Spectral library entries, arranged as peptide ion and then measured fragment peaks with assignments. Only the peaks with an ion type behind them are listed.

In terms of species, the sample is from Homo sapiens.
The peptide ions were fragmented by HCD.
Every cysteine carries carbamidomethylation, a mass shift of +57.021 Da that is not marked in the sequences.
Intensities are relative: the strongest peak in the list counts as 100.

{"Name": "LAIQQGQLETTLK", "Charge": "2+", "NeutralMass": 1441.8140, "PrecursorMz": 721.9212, "mz_array": [889.506,1017.566,185.130,564.311,242.152,1000.540,1128.602,1145.625,462.297,157.135,704.426,591.341,298.215,573.320,257.126,361.247,1258.701,147.114,260.198,426.275,999.548,832.486,313.189,129.103,370.213,871.490,629.860,314.148,621.347,130.087,554.335,500.281,441.248,186.089,427.231,398.277,713.412,852.499], "intensity_array": [100,71,55,54,47,47,45,40,32,27,25,21,16,15,15,14,12,12,12,12,12,11,11,8,8,6,6,6,6,6,6,5,5,3,3,2,2,2], "label": ["y8","y9","b2","y10-H2O++","internal IQ","y9-NH3","y10-NH3","y10","y4","a2","y6","y5","b3","y10++","internal QQ","y3","y11","y1","y2","b4","y9-H2O","y7","internal AIQ","y1-H2O","internal IQQ","y8-H2O","y11++","internal QQG","y11-NH3++","y1-NH3","b5","y9-H2O++","internal AIQQ","internal QG","internal IQQG","a4","parent-NH3++","b8"]}
Posterior probability: 0.99

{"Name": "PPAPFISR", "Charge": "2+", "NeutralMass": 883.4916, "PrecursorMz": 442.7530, "mz_array": [619.358,787.448,169.098,141.102,175.119,690.393,522.305,245.129,120.082,375.234,310.183,195.113,266.150,217.134,358.210,158.093,167.118,262.152,201.125,173.130], "intensity_array": [100,85,36,34,25,25,18,17,12,12,11,11,11,10,4,3,3,3,2,2], "label": ["y5","y7","internal PA","internal PA-CO","y1","y6","y4","internal PF","Imm-F","y3","y5++","b2","b3","internal PF-CO","y3-NH3","y1-NH3","a2","y2","internal IS","internal IS-CO"]}
Posterior probability: 0.99